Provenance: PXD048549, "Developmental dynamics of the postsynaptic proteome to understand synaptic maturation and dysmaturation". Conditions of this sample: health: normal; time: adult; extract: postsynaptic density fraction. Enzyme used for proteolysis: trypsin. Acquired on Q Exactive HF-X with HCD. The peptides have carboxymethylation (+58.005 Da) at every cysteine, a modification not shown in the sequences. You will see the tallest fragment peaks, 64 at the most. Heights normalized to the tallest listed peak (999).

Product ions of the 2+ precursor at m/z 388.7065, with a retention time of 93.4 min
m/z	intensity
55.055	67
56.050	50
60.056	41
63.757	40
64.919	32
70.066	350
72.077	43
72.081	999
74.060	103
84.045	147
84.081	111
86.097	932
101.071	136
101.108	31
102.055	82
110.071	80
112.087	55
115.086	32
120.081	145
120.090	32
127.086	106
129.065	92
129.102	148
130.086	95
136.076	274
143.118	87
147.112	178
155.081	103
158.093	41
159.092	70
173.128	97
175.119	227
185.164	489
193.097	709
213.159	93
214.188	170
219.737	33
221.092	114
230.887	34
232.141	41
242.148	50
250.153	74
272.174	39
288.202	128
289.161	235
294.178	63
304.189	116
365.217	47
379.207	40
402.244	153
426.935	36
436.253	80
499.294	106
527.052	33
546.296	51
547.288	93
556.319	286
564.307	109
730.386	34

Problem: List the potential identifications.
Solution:
1) GYGPLGGR (0.99)

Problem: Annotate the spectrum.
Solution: {"y1+ +R": 175.119, "y2+ +G": 232.141, "y3+ +G": 289.161, "y4+ +L": 402.244, "y5+ +P": 499.294, "y5++": 250.153, "y6+ +G": 556.319, "b2+ +GY": 221.092, "y1-NH3+": 158.093, "a2+": 193.097, "int GP-CO": 127.086, "int GP": 155.081, "immonium P": 70.066, "immonium L/I": 86.097, "immonium R-NH3": 112.087, "immonium Y": 136.076}

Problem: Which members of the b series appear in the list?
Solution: b2.

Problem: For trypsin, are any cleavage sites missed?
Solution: No missed cleavages.

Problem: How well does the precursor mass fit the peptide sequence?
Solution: With a calculated m/z of 388.7061, the error comes to +1.0 ppm.